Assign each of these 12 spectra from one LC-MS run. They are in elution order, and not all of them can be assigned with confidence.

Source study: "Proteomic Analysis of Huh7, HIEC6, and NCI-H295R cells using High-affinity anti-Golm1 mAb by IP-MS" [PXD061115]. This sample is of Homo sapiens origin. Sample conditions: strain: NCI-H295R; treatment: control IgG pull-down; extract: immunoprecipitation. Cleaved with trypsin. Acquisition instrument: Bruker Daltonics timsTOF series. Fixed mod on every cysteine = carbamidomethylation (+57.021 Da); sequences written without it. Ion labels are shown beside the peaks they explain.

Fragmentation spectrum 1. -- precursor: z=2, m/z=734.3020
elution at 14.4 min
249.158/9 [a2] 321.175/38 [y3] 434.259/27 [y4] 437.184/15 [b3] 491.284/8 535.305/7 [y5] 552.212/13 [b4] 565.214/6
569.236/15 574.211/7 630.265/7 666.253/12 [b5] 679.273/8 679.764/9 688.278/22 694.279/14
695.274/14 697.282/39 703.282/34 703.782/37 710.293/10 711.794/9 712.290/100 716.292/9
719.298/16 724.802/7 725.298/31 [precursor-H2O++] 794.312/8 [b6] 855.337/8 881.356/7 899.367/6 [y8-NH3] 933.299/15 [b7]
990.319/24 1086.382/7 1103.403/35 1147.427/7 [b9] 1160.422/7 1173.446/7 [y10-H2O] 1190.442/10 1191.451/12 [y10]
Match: YICDNQDTISSK with an aluminium ion in place of three protons (+23.958 Da) (unlocalised)
Est. probability: 0.90
Measured neutral mass: 1466.589 Da

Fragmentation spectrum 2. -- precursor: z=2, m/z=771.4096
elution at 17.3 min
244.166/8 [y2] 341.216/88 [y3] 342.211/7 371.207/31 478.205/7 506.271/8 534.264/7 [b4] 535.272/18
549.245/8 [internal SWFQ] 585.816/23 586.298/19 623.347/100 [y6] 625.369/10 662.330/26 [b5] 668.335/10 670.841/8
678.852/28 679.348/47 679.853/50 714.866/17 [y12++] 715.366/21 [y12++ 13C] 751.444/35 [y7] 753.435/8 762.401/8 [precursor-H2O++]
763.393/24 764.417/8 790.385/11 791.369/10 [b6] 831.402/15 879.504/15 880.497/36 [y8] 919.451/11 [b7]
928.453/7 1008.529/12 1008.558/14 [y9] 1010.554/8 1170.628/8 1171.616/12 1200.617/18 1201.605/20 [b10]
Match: LSWFQQ[Deamidated]KPGQPPK
Est. probability: 0.85
Other contenders: LSWFQ[Deamidated]QKPGQPPK (0.15)
Modifications: deamidation on Q6
Formula: C73H108N18O19
Mass error: +0.5 ppm
Measured neutral mass: 1540.805 Da

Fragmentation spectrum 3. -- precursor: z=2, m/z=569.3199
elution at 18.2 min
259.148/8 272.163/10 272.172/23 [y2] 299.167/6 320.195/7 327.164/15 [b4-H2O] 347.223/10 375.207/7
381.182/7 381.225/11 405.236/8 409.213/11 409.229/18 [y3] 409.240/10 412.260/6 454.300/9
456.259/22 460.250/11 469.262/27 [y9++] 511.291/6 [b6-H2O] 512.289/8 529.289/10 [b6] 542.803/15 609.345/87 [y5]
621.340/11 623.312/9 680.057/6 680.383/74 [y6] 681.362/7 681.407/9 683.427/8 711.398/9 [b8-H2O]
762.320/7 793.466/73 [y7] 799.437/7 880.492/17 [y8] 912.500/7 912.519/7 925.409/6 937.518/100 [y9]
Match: SLGSLASLHPR
Est. probability: 0.99
Modifications: none
Formula: C49H84N16O15
Mass error: -4.4 ppm
Measured neutral mass: 1136.625 Da

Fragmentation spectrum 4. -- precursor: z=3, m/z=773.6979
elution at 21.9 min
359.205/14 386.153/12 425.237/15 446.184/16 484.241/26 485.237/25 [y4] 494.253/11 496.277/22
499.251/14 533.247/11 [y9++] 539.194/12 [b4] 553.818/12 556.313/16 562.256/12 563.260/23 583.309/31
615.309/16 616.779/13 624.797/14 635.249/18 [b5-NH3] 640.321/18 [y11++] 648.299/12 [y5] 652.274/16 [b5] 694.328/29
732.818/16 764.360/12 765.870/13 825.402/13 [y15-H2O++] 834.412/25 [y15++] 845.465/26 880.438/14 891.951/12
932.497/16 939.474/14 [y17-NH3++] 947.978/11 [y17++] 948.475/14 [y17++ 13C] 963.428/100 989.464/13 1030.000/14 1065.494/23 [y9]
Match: CTYNLSSTLTLTSTQYNSHK
Est. probability: 0.90
Modifications: only the fixed ones
Formula: C98H155N27O36S
Mass error: -5.6 ppm
Measured neutral mass: 2318.072 Da

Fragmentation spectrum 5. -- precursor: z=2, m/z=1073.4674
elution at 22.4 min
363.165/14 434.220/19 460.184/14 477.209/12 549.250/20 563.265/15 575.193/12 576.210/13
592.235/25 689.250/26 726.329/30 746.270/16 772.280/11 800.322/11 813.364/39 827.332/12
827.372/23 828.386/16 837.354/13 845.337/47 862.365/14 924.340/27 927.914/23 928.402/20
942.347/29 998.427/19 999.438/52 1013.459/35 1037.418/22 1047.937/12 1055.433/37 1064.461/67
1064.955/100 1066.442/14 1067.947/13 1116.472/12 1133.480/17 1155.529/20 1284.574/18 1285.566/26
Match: unassigned
Measured neutral mass: 2144.920 Da

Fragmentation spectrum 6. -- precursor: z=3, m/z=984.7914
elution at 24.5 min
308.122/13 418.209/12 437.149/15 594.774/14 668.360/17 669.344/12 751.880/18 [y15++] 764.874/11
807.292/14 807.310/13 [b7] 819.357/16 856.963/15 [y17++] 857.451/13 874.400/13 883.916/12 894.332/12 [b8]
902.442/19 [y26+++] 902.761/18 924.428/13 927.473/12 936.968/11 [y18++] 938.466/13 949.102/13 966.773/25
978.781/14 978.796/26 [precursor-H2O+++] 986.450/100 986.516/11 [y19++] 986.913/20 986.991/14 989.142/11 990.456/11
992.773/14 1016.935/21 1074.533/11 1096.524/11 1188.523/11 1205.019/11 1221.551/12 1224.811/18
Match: SCTSGQWSSVCPLPAGHGEPGIAVLDNR
Est. probability: 0.60
Other contenders: another sequence or form (0.40)
Measured neutral mass: 2951.352 Da

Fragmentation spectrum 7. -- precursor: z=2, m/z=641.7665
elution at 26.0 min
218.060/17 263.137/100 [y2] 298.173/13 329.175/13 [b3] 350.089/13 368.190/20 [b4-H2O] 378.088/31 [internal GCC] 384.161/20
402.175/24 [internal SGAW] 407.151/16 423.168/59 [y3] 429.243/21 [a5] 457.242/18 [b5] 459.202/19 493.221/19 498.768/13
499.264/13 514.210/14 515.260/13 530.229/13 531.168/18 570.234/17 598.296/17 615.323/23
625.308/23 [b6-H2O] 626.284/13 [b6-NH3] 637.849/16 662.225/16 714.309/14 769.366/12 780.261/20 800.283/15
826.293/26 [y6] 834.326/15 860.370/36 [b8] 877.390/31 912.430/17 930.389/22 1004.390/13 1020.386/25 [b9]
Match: LQSGAWGCCPF
Est. probability: 0.40
Other contenders: another sequence or form (0.60)
Measured neutral mass: 1281.518 Da

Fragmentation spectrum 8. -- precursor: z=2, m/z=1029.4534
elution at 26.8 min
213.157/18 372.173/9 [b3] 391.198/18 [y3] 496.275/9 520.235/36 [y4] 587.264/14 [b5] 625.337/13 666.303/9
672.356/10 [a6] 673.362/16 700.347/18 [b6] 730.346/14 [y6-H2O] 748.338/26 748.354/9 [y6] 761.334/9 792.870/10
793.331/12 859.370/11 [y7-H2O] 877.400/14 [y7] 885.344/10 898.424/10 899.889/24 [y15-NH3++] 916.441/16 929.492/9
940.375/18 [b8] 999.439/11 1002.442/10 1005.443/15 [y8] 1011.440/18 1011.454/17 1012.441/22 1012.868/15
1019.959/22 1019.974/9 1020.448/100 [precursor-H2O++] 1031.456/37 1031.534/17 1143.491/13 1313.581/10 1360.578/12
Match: ELESQISELQEDLESER plus an aluminium ion in place of three protons (+23.958 Da), site not determined
Est. probability: 0.90
Measured neutral mass: 2056.892 Da

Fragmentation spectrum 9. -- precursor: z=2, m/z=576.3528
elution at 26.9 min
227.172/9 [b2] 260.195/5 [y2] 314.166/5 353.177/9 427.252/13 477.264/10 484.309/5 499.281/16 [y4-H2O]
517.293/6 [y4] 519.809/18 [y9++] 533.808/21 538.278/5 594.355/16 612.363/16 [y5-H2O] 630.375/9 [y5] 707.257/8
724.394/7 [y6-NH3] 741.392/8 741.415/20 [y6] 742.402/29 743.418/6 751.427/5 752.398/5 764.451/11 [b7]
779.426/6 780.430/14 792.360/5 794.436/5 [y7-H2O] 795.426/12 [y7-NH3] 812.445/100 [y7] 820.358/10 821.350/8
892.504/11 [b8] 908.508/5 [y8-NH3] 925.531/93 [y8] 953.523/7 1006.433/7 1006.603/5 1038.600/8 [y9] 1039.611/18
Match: ILLAE[Dehydrated]LEQLK
Est. probability: 0.60
Other contenders: ILLAELE[Dehydrated]QLK (0.30); another sequence or form (0.10)
Measured neutral mass: 1150.691 Da

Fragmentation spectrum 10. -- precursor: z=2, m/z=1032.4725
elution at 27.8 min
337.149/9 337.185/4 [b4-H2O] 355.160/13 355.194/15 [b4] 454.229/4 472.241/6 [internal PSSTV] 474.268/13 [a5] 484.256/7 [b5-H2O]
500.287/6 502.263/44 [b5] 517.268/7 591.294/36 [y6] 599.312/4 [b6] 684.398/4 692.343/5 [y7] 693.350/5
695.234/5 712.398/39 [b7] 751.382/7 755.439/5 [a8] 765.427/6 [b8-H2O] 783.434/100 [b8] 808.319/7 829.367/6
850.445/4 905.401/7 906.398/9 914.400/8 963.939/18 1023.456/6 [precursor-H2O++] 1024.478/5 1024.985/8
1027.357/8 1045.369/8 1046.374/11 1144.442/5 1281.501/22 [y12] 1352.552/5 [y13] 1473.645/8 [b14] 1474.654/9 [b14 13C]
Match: APSVFPLAPCCGDTPSSTVT
Est. probability: 0.90
Modifications: only the fixed ones
Formula: C88H138N22O31S2
Mass error: -1.7 ppm
Measured neutral mass: 2062.930 Da

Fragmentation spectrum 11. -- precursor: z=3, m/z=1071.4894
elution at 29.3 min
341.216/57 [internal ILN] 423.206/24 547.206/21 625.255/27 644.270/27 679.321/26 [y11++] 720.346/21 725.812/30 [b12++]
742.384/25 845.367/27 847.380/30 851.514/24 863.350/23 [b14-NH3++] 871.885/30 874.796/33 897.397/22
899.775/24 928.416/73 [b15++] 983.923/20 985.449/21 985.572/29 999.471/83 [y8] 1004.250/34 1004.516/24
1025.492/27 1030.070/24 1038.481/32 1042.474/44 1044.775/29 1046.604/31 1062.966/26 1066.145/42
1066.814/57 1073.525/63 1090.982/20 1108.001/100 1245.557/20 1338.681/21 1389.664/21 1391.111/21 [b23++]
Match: DNNFNKEQQNAFYEILNMPNLNEEQR
Est. probability: 0.35
Other contenders: another sequence or form (0.65)
Measured neutral mass: 3211.446 Da

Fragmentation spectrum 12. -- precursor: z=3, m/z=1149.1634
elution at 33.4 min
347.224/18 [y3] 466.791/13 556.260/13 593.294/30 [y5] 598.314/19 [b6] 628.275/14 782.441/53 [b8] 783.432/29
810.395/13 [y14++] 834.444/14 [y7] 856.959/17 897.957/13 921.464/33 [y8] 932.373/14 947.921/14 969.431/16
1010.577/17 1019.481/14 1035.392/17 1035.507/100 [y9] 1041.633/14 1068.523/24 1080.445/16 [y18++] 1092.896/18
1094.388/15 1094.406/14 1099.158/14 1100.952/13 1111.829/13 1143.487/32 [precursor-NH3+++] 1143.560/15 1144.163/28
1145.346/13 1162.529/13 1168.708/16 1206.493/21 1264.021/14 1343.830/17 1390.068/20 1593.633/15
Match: IGDLQAAIEDEMES[Phospho]DENEDLINSLQDMVTK
Est. probability: 0.75
Other contenders: another sequence or form (0.25)
Measured neutral mass: 3444.468 Da